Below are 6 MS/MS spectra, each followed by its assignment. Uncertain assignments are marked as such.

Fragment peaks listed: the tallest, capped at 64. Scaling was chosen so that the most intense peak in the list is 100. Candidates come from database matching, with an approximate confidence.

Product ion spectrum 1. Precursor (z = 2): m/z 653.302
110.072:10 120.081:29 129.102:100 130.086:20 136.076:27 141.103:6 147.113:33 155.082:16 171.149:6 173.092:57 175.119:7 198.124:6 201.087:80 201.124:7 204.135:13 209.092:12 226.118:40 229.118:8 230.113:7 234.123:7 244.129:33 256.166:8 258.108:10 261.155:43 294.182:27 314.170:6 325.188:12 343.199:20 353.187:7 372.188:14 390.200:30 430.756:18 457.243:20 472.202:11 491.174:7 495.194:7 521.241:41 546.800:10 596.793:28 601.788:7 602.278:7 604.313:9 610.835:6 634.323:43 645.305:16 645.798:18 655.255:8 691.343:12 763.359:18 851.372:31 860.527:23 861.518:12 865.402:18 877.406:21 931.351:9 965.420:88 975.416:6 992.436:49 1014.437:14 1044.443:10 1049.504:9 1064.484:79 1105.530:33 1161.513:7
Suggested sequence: AELDNELME(cam)GK, probability 65%; else something else, probability 35%
Precursor neutral mass: 1304.589 Da
Annotation: 147.113 = y1 +K | 204.135 = y2 +G | 390.200 = y3 +E(cam) | 521.241 = y4 +M | 634.323 = y5 +L | 763.359 = y6 +E | 877.406 = y7 +N | 992.436 = y8 +D | 1105.530 = y9 +L | 201.087 = b2 +AE | 314.170 = b3 +L | 129.102 = y1-H2O | 130.086 = y1-NH3 | 372.188 = y3-H2O | 975.416 = y8-NH3 | 655.255 = b6-NH3 | 173.092 = a2 | 472.202 = ELDN internal

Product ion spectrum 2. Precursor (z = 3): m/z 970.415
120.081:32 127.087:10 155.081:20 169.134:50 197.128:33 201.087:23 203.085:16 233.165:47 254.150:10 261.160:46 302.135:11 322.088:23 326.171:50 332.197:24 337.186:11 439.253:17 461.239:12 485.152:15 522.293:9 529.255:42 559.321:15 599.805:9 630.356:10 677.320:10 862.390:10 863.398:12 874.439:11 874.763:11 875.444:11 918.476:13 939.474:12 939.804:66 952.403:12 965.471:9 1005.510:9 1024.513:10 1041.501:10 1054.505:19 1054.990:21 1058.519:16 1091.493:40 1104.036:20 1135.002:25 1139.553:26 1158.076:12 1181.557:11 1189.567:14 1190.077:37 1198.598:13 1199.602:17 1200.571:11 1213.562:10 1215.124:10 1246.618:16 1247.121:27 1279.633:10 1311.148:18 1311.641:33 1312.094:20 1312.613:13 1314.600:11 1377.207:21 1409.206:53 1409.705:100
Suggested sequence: (carb)-MM(ox)YGVSPWGDSPIDFEDSAHVPC(cam)PR, probability 30%; else (carb)-M(ox)MYGVSPWGDSPIDFEDSAHVPC(cam)PR, probability 5%; else something else, probability 65%
Positional isomers that this scan does not fully resolve.
Precursor neutral mass: 2908.223 Da
Annotation (top candidate): 529.255 = y4 | 1314.600 = y11 | 1091.493 = y19++ | 1135.002 = y20++ +S | 322.088 = b2 +(carb)-MM(ox) | 485.152 = b3 +Y | 120.081 = Imm-F

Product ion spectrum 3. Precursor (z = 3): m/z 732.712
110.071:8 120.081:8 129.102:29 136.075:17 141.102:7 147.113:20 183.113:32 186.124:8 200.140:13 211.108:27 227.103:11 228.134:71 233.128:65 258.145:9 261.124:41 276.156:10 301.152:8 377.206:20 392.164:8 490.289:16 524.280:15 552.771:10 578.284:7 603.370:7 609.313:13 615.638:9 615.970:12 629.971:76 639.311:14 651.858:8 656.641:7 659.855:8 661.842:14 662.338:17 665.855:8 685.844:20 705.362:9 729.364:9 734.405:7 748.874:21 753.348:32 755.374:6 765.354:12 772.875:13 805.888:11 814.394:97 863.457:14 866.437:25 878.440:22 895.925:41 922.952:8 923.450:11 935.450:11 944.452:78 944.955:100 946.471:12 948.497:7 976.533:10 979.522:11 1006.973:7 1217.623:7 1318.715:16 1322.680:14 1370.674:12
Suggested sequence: GKDPTEHIPEIILNN(deam)FTTR, probability 98%
Modifications: deamidation on N15
Molecular formula: C97H154N26O32
Matched intensity: 18%
Bond coverage: 10 of 18
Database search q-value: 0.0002
Precursor neutral mass: 2195.114 Da
Annotation: 524.280 = y4 | 639.311 = y5 +N(deam) | 753.348 = y6 +N | 866.437 = y7 +L | 979.522 = y8 +I | 1318.715 = y11 +PEI | 659.855 = y11++ | 948.497 = y16++ | 186.124 = b2 +GK | 301.152 = b3 +D | 765.354 = b7 | 878.440 = b8 +I | 552.771 = b10++ +PE | 1217.623 = b11 +I | 609.313 = b11++ | 665.855 = b12++ +I | 110.071 = Imm-H | 120.081 = Imm-F

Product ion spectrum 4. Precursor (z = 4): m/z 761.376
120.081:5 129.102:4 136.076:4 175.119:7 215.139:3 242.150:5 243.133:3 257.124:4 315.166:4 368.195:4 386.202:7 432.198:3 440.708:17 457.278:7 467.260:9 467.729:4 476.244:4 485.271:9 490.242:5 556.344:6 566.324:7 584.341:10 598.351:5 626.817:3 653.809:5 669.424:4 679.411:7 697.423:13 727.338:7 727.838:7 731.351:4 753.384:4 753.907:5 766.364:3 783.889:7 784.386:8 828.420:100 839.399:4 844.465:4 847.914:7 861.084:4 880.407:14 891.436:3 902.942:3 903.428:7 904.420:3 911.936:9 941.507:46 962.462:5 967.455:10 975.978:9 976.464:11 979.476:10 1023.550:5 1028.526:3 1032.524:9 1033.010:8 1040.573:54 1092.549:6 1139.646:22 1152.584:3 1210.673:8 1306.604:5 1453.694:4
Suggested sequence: C(cam)AVHALNNVLQQQLFSQEAADEIC(cam)KR, probability 90%
Modifications: carbamidomethylation on C1 and carbamidomethylation on C24
Molecular formula: C128H208N40O42S2
Matched intensity: 31%
Bond coverage: 12 of 25
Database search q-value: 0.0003
Precursor neutral mass: 3041.475 Da
Annotation: 175.119 = y1 +R | 891.436 = y7 | 962.462 = y8 +A | 1306.604 = y11 +SQE | 653.809 = y11++ | 1453.694 = y12 +F | 727.338 = y12++ | 783.889 = y13++ +L | 847.914 = y14++ +Q | 911.936 = y15++ +Q | 975.978 = y16++ +Q | 1032.524 = y17++ +L | 766.364 = b7 | 880.407 = b8 +N | 440.708 = b8++ | 979.476 = b9 +V | 490.242 = b9++ | 1092.549 = b10 +L | 839.399 = y14-NH3++ | 902.942 = y15-H2O++ | 903.428 = y15-NH3++ | 967.455 = y16-NH3++ | 432.198 = b8-NH3++ | 120.081 = Imm-F | 727.838 = y12++ isotope | 784.386 = y13++ isotope

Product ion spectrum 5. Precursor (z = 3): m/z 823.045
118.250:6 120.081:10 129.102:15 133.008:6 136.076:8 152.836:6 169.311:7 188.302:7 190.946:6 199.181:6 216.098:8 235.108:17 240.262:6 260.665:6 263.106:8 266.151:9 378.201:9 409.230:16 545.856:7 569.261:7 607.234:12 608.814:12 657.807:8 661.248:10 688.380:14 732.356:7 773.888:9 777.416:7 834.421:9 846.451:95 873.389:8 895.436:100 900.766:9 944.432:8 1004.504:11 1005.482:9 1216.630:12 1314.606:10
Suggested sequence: DFTNEAPPAPLPDASASPLS(ph)PHR, probability 80%; else DFTNEAPPAPLPDASAS(ph)PLSPHR, probability 5%; else something else, probability 15%
Positional isomers that this scan does not fully resolve.
Precursor neutral mass: 2466.113 Da
Annotation (top candidate): 409.230 = y3 +PHR | 873.389 = y7 | 944.432 = y8 +A | 1314.606 = y12 | 657.807 = y12++ | 895.436 = y17++ | 263.106 = b2 +DF | 607.234 = b5 +TNE | 688.380 = y6-H3PO4 | 846.451 = y8-H3PO4 | 1216.630 = y12-H3PO4 | 608.814 = y12-H3PO4++ | 661.248 = b6-NH3 | 235.108 = a2 | 216.098 = TN internal | 266.151 = APP internal | 120.081 = Imm-F

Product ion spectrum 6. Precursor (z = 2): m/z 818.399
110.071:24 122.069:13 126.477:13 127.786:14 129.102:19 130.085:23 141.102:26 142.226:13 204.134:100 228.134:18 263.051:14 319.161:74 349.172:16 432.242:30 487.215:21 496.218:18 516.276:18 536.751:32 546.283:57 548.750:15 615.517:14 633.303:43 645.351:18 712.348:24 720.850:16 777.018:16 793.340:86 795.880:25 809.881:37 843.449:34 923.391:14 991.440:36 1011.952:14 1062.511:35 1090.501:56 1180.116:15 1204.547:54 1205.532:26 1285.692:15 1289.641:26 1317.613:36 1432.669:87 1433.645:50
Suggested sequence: unassigned
Precursor neutral mass: 1634.783 Da

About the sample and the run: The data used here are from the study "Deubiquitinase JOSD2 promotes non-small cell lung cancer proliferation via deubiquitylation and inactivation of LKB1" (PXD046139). organism=Homo sapiens. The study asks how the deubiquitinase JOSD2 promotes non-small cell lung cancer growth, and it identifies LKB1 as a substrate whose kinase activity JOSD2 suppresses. Experimental condition: material: cell lysate affinity pull-down. The protease used was trypsin. Measured on Q Exactive Plus (HCD).